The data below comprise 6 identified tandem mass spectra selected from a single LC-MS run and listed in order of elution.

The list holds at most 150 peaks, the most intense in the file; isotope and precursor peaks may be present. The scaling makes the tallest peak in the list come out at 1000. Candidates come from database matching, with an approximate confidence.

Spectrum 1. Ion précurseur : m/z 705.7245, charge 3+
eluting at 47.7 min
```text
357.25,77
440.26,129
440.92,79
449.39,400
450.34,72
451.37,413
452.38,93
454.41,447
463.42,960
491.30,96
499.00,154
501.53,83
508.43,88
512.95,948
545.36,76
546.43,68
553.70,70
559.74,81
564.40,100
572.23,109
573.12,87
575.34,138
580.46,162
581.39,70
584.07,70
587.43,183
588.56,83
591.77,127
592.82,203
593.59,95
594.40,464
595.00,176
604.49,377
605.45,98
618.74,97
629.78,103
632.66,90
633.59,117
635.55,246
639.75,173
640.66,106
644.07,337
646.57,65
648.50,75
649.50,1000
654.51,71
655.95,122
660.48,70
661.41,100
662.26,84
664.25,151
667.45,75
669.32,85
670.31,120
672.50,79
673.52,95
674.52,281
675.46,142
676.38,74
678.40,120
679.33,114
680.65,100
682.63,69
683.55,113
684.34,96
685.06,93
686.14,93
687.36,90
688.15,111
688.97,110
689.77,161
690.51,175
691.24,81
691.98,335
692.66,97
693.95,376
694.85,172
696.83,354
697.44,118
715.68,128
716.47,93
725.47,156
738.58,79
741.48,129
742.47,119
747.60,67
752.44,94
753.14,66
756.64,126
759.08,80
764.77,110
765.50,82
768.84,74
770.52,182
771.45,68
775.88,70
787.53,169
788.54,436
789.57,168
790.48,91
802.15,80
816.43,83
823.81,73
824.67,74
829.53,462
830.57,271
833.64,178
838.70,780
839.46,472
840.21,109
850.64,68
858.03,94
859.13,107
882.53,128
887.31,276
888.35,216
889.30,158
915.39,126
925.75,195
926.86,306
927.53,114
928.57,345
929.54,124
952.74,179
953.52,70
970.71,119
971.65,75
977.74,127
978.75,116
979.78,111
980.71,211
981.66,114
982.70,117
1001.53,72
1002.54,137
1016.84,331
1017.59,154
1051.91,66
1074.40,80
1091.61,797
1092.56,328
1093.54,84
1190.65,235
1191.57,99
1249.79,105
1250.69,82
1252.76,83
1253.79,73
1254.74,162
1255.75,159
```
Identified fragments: 587.43 [y5+]; 829.53 [y7+]; 928.57 [y8+]; 1091.61 [y9+]; 1190.65 [y10+]; 491.30 [b1+]; 604.49 [b2+]; 788.54 [b4+]; 512.95 [b6++]; 594.40 [b7++]; 644.07 [b8++]; 858.03 [b12++]; 697.44 [y6-H2O+]; 770.52 [b4-H2O+]; 691.98 [b9-H2O++]; 673.52 [a3+]; 463.42 [a1+ or b5++]; 588.56 [y5+ isotope]; 605.45 [b2+ isotope]; 771.45 [b4-H2O+ isotope]; 789.57 [b4+ isotope]; 830.57 [y7+ isotope]; 929.54 [y8+ isotope]; 1092.56 [y9+ isotope]; 1191.57 [y10+ isotope]
Sequence: [+304.2071]-WLPSHVYVNQGEILR
Assignment confidence: 0.99
Explained intensity: 30%
Source protein: Prostate tumor-overexpressed gene 1 protein (PTOV1, Q86YD1)

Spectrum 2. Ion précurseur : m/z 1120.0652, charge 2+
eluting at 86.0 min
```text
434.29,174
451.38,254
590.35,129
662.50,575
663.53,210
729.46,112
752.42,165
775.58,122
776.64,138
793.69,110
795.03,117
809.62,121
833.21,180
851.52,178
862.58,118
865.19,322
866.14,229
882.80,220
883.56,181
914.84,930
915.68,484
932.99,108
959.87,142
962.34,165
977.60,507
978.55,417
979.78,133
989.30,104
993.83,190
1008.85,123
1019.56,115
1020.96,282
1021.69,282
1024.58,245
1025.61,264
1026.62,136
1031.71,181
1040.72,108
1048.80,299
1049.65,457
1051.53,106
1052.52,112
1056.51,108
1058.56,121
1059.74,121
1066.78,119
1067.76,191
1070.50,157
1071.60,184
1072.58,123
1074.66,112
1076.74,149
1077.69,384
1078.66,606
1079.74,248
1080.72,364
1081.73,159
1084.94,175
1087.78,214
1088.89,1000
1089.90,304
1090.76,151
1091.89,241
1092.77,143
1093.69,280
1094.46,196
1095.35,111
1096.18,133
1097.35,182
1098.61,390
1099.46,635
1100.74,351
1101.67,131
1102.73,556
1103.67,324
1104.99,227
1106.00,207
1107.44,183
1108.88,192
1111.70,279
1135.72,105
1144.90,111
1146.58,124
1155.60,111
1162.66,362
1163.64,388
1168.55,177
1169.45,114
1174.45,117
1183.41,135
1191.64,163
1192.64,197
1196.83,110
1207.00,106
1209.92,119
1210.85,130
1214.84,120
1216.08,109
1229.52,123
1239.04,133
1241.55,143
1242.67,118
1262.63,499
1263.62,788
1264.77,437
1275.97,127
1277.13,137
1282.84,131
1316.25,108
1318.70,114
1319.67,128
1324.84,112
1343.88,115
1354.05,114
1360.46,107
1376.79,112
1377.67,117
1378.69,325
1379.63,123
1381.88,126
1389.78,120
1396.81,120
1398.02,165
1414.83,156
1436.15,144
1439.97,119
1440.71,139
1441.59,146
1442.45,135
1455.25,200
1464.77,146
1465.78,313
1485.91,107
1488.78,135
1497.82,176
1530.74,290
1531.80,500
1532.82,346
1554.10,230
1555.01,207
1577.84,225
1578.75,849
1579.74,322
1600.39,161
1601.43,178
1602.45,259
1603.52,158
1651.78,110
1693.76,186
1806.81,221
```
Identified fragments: 752.42 [y6+]; 851.52 [y7+]; 1077.69 [y9+]; 1191.64 [y10+]; 1262.63 [y11+]; 1377.67 [y12+]; 1464.77 [y13+]; 1577.84 [y14+]; 434.29 [b1+]; 662.50 [b3+]; 775.58 [b4+]; 862.58 [b5+]; 977.60 [b6+]; 1048.80 [b7+]; 1162.66 [b8+]; 663.53 [b3+ isotope]
Sequence: [+304.2071]-ELDLSDANPEVTMTMLR
Assignment confidence: 0.90
Explained intensity: 13%
Source protein: Rabankyrin-5 (ANKFY1, Q9P2R3)

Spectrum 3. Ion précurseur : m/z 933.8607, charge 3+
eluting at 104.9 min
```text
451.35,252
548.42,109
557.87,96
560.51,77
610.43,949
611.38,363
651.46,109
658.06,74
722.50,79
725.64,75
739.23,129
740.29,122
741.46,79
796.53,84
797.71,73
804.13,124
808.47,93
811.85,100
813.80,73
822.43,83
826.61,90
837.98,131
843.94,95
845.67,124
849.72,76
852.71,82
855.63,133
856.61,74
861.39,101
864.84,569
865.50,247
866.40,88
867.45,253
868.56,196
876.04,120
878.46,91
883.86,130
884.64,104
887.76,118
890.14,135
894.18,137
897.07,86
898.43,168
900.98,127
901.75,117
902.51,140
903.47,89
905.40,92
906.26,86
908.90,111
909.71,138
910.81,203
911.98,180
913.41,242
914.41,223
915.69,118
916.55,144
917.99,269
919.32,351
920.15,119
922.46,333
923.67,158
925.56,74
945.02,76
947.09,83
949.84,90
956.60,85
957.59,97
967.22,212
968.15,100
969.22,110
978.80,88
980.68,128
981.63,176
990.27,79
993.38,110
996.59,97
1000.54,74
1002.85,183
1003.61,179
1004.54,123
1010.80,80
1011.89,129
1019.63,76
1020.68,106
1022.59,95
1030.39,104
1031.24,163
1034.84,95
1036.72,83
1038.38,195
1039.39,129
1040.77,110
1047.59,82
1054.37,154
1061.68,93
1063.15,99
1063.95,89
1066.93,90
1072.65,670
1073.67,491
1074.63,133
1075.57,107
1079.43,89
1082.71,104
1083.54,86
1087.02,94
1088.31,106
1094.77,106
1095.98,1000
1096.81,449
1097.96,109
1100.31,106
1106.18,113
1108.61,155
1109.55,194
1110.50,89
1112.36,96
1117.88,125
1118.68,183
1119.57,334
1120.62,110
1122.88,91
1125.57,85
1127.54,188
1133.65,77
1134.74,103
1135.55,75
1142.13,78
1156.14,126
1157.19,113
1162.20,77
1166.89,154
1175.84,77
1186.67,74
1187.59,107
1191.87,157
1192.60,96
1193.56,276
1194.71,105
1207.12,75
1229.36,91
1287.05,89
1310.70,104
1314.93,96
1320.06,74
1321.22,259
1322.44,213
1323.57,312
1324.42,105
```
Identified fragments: 610.43 [y6+]; 796.53 [y8+]; 867.45 [y9+]; 980.68 [y10+]; 1323.57 [y13+]; 864.84 [y17++]; 922.46 [y18++]; 1156.14 [y23++]; 1072.65 [b8+]; 910.81 [b15++]; 967.22 [b16++]; 1002.85 [b17++]; 1038.38 [b18++]; 1095.98 [b19++]; 1229.36 [b22++]; 560.51 [a3+]; 957.59 [b7+ or y19++]; 611.38 [y6+ isotope]; 1073.67 [b8+ isotope]; 1324.42 [y13+ isotope]
Sequence: [+304.2071]-ALVNLAADPGLHETLLAADPGLPAR
Assignment confidence: 0.98
Explained intensity: 29%
Source protein: Protein HGH1 homolog (HGH1, Q9BTY7)

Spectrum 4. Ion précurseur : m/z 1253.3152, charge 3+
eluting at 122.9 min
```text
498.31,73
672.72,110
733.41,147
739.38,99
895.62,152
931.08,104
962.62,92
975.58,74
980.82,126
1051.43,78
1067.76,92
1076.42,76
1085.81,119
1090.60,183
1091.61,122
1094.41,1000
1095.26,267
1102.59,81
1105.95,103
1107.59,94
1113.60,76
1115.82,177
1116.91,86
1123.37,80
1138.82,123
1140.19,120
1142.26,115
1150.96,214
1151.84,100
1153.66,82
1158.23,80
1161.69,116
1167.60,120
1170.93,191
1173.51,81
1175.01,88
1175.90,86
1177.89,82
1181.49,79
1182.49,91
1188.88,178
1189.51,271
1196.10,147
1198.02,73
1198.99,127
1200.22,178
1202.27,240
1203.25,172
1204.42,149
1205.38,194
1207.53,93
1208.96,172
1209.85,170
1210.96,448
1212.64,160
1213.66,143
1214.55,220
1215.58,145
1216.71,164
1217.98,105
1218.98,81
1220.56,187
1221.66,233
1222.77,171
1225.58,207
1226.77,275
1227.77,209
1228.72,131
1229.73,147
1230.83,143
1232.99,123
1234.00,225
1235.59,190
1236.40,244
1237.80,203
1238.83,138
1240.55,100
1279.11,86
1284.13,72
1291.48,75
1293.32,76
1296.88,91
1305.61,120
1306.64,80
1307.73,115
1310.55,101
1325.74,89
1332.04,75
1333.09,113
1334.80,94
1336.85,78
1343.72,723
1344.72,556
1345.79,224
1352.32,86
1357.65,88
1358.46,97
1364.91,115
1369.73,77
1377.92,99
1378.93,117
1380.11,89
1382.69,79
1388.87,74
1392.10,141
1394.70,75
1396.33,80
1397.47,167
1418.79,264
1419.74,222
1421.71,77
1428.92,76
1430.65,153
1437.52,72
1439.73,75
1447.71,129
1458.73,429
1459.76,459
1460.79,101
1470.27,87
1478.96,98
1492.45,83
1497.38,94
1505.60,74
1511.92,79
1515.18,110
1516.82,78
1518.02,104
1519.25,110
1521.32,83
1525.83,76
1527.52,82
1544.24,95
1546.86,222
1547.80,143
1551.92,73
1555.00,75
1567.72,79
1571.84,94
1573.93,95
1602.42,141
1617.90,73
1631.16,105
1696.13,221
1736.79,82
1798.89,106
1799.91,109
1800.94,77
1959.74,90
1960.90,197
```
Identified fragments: 498.31 [y4+]; 739.38 [y6+]; 1102.59 [y9+]; 1343.72 [y12+]; 1458.73 [y13+]; 1571.84 [y14+]; 1798.89 [y16+]; 1334.80 [y24++]; 733.41 [b4+]; 962.62 [b6+]; 1090.60 [b7+]; 1305.61 [b9+]; 1418.79 [b10+]; 1546.86 [b11+]; 980.82 [b15++]; 1094.41 [b17++]; 1325.74 [y12-H2O+ or y24-H2O++]; 1091.61 [b7+ isotope]; 1306.64 [b9+ isotope]; 1344.72 [y12+ isotope]; 1419.74 [b10+ isotope]; 1459.76 [y13+ isotope]; 1547.80 [b11+ isotope]; 1799.91 [y16+ isotope]
Sequence: [+304.2071]-EDAITQQNTIQNEAVNLLDPGSSYLLQEPPR
Assignment confidence: 0.90
Explained intensity: 26%
Source protein: PRKC apoptosis WT1 regulator protein (PAWR, Q96IZ0)

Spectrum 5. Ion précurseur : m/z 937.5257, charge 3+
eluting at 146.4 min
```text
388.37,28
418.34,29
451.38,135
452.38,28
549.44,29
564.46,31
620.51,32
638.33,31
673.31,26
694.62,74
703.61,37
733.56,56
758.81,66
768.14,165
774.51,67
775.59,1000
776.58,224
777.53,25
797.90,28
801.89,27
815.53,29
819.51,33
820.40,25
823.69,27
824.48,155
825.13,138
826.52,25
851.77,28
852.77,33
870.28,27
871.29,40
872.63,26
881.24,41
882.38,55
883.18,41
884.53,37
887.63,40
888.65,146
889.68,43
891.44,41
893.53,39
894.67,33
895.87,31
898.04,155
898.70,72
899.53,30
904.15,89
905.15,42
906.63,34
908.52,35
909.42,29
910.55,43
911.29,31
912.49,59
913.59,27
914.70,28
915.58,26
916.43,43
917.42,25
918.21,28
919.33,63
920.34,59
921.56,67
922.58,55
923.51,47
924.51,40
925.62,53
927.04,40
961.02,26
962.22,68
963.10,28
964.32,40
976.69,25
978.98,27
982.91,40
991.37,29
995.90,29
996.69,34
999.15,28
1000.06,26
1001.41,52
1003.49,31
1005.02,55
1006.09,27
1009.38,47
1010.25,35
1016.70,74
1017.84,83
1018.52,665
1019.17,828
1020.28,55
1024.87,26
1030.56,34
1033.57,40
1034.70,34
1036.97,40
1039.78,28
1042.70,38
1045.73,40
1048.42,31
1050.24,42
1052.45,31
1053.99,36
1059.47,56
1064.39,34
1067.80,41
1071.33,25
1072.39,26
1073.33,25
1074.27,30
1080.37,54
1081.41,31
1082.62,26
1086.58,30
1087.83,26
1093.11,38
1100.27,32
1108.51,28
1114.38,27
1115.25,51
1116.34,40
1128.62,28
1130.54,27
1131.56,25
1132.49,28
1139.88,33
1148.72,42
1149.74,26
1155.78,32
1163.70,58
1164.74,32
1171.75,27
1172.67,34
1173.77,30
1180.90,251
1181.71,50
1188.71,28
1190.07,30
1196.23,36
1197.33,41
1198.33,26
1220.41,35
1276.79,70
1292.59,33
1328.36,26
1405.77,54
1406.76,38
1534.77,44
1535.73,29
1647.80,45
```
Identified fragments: 451.38 [y1+]; 564.46 [y2+]; 775.59 [y4+]; 888.65 [y5+]; 1016.70 [y6+]; 1163.70 [y7+]; 1276.79 [y8+]; 418.34 [b1+]; 549.44 [b2+]; 620.51 [b3+]; 733.56 [b4+]; 1033.57 [b7+]; 1148.72 [b8+]; 1405.77 [b11+]; 1534.77 [b12+]; 768.14 [b12++]; 824.48 [b13++]; 898.04 [b14++]; 1018.52 [b16++]; 1180.90 [b19++]; 452.38 [y1+ isotope]; 776.58 [y4+ isotope]; 1149.74 [b8+ isotope]; 1164.74 [y7+ isotope]; 1406.76 [b11+ isotope]; 1535.73 [b12+ isotope]
Sequence: [+304.2071]-IMALGNEDGSIEIFQIPNLK[+304.2071]
Assignment confidence: 0.99
Explained intensity: 39%
Source protein: Gem-associated protein 5 (GEMIN5, Q8TEQ6)

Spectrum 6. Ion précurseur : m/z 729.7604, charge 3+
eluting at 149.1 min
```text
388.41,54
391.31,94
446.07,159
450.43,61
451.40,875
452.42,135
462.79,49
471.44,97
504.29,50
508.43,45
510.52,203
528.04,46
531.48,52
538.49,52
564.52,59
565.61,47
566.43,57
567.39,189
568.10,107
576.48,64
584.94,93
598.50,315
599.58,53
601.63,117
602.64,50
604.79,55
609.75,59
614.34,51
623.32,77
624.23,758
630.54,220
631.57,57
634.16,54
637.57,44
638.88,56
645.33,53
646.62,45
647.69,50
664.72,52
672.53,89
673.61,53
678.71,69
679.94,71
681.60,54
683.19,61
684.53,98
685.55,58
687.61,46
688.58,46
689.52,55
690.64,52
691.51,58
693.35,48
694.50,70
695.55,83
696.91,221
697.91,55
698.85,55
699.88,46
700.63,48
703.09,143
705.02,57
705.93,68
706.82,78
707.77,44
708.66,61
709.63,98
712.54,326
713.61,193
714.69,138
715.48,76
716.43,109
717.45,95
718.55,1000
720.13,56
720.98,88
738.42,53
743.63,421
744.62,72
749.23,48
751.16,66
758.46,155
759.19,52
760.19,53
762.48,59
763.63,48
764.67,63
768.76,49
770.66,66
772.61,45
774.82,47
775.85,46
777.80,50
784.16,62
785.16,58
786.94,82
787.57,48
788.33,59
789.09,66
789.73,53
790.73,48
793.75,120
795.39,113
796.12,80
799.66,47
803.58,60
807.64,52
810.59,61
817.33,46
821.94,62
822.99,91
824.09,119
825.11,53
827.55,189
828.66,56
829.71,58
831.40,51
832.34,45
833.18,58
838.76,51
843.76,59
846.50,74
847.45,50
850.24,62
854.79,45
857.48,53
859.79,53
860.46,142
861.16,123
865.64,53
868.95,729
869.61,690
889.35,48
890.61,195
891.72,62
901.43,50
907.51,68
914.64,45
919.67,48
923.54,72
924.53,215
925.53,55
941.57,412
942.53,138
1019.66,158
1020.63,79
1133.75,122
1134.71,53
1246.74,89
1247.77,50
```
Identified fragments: 451.40 [y1+]; 598.50 [y2+]; 712.54 [y3+]; 827.55 [y4+]; 941.57 [y5+]; 471.44 [y5++]; 584.94 [y7++]; 531.48 [b2+]; 630.54 [b3+]; 743.63 [b4+]; 890.61 [b5+]; 446.07 [b5++]; 1019.66 [b6+]; 510.52 [b6++]; 1133.75 [b7+]; 567.39 [b7++]; 1246.74 [b8+]; 624.23 [b8++]; 795.39 [b11++]; 868.95 [b12++]; 924.53 [y5-NH3+]; 452.42 [y1+ isotope]; 599.58 [y2+ isotope]; 631.57 [b3+ isotope]; 713.61 [y3+ isotope]; 744.62 [b4+ isotope]; 828.66 [y4+ isotope]; 891.72 [b5+ isotope]; 925.53 [y5-NH3+ isotope]; 942.53 [y5+ isotope]; 1020.63 [b6+ isotope]; 1134.71 [b7+ isotope]; 1247.77 [b8+ isotope]
Sequence: [+304.2071]-LLVIFENINDNFK[+304.2071]
Assignment confidence: 0.99
Explained intensity: 43%
Source protein: Armadillo repeat-containing X-linked protein 3 (ARMCX3, Q9UH62)

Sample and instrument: Organism of origin: Homo sapiens. Experimental condition: strain: HEK293T; material: cultured cells; extract: AHA-labelled newly synthesized proteins, streptavidin enrichment. Digestion protease: trypsin. Instrument and fragmentation method: Orbitrap Fusion Lumos, CID. Fragment m/z values are accurate only to about 0.5.